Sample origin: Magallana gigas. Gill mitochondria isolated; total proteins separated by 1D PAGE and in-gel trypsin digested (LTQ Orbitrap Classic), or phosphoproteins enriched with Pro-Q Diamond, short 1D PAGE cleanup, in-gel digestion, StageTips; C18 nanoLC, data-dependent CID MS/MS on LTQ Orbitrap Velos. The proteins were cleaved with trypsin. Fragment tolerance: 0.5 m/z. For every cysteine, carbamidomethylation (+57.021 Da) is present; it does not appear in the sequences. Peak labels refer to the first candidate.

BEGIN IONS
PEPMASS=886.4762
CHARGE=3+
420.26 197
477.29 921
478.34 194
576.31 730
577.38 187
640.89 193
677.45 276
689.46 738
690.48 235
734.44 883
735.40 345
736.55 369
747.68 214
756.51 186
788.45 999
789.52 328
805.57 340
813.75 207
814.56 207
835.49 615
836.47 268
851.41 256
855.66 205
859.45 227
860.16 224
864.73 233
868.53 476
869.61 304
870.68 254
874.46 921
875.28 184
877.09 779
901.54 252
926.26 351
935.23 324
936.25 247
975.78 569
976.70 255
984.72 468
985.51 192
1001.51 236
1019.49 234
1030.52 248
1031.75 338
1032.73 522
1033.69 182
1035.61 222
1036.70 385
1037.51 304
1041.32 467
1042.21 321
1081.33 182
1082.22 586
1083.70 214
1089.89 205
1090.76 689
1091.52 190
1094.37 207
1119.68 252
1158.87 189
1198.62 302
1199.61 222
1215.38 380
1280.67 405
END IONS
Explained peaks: 788.45 = y8; 477.29 = y5; 689.46 = y7; 576.31 = y6; 1090.76 = b19(2+); 984.72 = b17(2+); 1041.32 = b18(2+); 1036.70 = y19(2+); 1215.38 = y22(2+); 789.52 = y8 isotope; 935.23 = b16(2+); 901.54 = y9; 1030.52 = y10; 1001.51 = y18(2+); 690.48 = y7 isotope; 1094.37 = y20(2+); 420.26 = y4; 478.34 = y5 isotope; 1158.87 = y21(2+); 577.38 = y6 isotope; 756.51 = b13(2+)
Peptide candidates:
#1 QVLEDADLKKEEIDEIVLVGGSTR isolated at M+1 (prob. 90%)
Modified residues: none | Calculated monoisotopic mass: 2655.3967 Da | Bonds covered: 13 of 23 | Measured neutral mass: 2656.407 Da (M+1 peak)